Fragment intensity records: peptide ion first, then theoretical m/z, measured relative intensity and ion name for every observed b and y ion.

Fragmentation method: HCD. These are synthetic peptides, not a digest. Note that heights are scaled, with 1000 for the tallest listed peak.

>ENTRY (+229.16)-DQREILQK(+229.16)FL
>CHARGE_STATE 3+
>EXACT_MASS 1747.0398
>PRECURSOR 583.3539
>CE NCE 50
# peak_mz intensity Annotation
132.1019 40 y1
279.1703 50 y2
315.1821 230 b3++
345.1971 1000 b1
379.7034 230 b4++
436.2454 80 b5++
473.2557 220 b2
492.7874 80 b6++
556.8167 120 b7++
636.4282 140 y3
702.4323 50 y9++
758.3994 60 b4
764.4868 90 y4
871.4835 30 b5
877.5709 90 y5
984.5676 50 b6
1112.6261 50 b7

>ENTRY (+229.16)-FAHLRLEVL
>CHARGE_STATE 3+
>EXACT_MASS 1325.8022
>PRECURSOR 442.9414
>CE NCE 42
# peak_mz intensity Annotation
132.1019 450 y1
231.1703 60 y2
293.1710 370 b3++
349.7130 80 b4++
377.2386 710 b1
427.7635 950 b5++
448.2757 1000 b2
475.7927 110 y8++
548.8269 440 b7++
585.3347 560 b3
629.3981 120 y5
698.4187 140 b4
742.4822 110 y6

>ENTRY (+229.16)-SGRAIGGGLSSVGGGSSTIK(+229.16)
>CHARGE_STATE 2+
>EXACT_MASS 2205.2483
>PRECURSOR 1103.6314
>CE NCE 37
# peak_mz intensity Annotation
317.2022 60 b1
374.2237 30 b2
376.2757 1000 y1
489.3598 240 y2
530.3248 130 b3
590.4075 140 y3
601.3619 70 b4
636.3671 40 b12++
677.4395 120 y4
714.4460 50 b5
721.8993 30 b15++
764.4716 60 y5
765.4153 40 b16++
771.4675 20 b6
808.9313 60 b17++
821.4930 80 y6
859.4551 100 b18++
878.5145 70 y7
885.5104 40 b8
915.9972 40 b19++
935.5359 230 y8
945.5339 40 y19++
998.5944 30 b9
1034.6044 60 y9
1085.6265 120 b10
1121.6364 60 y10
1208.6685 40 y11
1271.7269 30 b12
1378.7739 30 y13
1492.8169 50 y15

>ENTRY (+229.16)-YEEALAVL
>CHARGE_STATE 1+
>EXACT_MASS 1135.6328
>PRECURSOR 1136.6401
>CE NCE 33
# peak_mz intensity Annotation
393.2336 190 b1
522.2761 280 b2
651.3187 620 b3
722.3558 980 b4
835.4399 930 b5
906.4770 1000 b6
1005.5454 360 b7

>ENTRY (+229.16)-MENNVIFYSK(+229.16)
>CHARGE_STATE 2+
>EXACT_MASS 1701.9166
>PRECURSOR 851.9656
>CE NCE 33
# peak_mz intensity Annotation
361.2107 570 b1
376.2757 610 y1
463.3078 750 y2
490.2533 570 b2
604.2962 300 b3
626.3711 710 y3
718.3391 730 b4
773.4395 1000 y4
817.4075 940 b5
886.5236 630 y5
930.4916 710 b6
985.5920 140 y6
1077.5601 360 b7
1099.6349 100 y7
1213.6779 160 y8
1240.6234 160 b8
1327.6554 60 b9
1342.7205 120 y9

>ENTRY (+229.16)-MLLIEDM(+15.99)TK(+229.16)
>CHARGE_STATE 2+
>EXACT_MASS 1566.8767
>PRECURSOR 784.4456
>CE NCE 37
# peak_mz intensity Annotation
361.2107 1000 b1
376.2757 660 y1
474.2948 970 b2
477.3234 240 y2
587.3788 900 b3
624.3588 100 y3
700.4629 350 b4
739.3857 40 y4
829.5055 170 b5
868.4283 50 y5
944.5324 300 b6
981.5124 40 y6
1094.5964 30 y7
1192.6155 20 b8
1207.6805 20 y8

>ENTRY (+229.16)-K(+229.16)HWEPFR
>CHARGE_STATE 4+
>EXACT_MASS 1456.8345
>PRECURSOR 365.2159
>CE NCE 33
# peak_mz intensity Annotation
175.1190 220 y1
210.1237 50 y3++
242.1672 30 b2+++
294.2177 220 b1++
304.1936 70 b3+++
322.1874 100 y2
347.2078 40 b4+++
362.7471 1000 b2++
419.2401 570 y3
455.7868 150 b3++
520.3081 30 b4++
548.2827 60 y4
587.4281 60 b1
734.3621 20 y5

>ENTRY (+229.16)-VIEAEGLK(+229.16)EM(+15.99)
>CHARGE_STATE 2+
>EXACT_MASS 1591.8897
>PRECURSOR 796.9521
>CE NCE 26
# peak_mz intensity Annotation
329.2386 740 b1
442.3227 390 b2
571.3653 480 b3
642.4024 210 b4
649.9078 470 b8++
652.3537 140 y3
714.4291 1000 b9++
771.4450 520 b5
822.4592 320 y5
828.4664 110 b6
941.5505 200 b7
951.5018 160 y6
1022.5389 290 y7
1151.5815 310 y8
1264.6656 390 y9

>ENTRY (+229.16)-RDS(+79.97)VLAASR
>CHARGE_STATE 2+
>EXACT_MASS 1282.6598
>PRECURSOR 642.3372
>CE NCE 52
# peak_mz intensity Annotation
175.1190 1000 y1
262.1510 140 y2
333.1881 150 y3
386.2713 280 b1
404.2252 160 y4
501.2982 120 b2
517.3093 130 y5
616.3777 120 y6

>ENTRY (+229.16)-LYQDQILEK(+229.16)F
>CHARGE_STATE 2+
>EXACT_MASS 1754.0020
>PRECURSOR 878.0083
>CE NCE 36
# peak_mz intensity Annotation
343.2543 690 b1
506.3176 410 b2
523.3442 580 y2
634.3762 290 b3
652.3867 450 y3
749.4031 1000 b4
765.4708 520 y4
795.4688 230 b9++
877.4617 830 b5
990.5458 500 b6
1006.6135 370 y6
1103.6299 310 b7
1121.6404 220 y7
1232.6724 330 b8
1249.6990 220 y8
1412.7623 260 y9

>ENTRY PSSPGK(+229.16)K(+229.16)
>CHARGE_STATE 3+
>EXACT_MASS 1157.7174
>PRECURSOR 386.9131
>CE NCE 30
# peak_mz intensity Annotation
185.0921 100 b2
272.1241 20 b3
367.2704 50 y2++
376.2757 70 y1
395.7812 190 y3++
444.3076 950 y4++
487.8236 660 y5++
531.3396 1000 y6++